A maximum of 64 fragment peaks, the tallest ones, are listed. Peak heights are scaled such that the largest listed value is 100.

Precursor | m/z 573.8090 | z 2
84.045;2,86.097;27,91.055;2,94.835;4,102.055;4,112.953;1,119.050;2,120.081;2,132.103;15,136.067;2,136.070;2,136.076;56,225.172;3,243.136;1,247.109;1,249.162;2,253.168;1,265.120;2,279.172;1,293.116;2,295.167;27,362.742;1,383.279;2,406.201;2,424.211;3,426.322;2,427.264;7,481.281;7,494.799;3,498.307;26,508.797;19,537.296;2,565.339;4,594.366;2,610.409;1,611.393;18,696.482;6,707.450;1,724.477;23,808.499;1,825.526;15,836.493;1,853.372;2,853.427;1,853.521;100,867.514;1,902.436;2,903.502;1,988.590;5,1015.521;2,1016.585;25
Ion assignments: 132.103 y1 +L, 537.296 y4 +EYL, 902.436 b7, 1015.521 b8 +L, 84.045 immonium E-H2O, 86.097 immonium L/I, 102.055 immonium E, 136.076 immonium Y
Likeliest peptide: ALYVYEYLL
Estimated probability: 0.90
Other contenders: none
Backbone bonds with an ion: 3 of 8 | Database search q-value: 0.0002 | Observed mass: 1145.603 Da | Order not fixed by the main ion series: A1-Y5, E6-Y7

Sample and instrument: Species of origin: Homo sapiens. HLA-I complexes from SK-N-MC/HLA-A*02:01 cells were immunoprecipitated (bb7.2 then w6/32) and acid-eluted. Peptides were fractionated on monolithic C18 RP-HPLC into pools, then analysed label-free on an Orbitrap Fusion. Conditions of this sample: run type: fraction series; strain: SK-N-MC expressing HLA-A*02:01; material: cells; health: Ewing sarcoma; treatment: interferon gamma; dose: 100 IU/mL; time: 24 h; extract: HLA class I peptides (bb7.2 immunoprecipitation); fraction: 4. Take into account that no protease digestion was applied to these peptides. MS2 spectra: HCD, acquired on Orbitrap Fusion.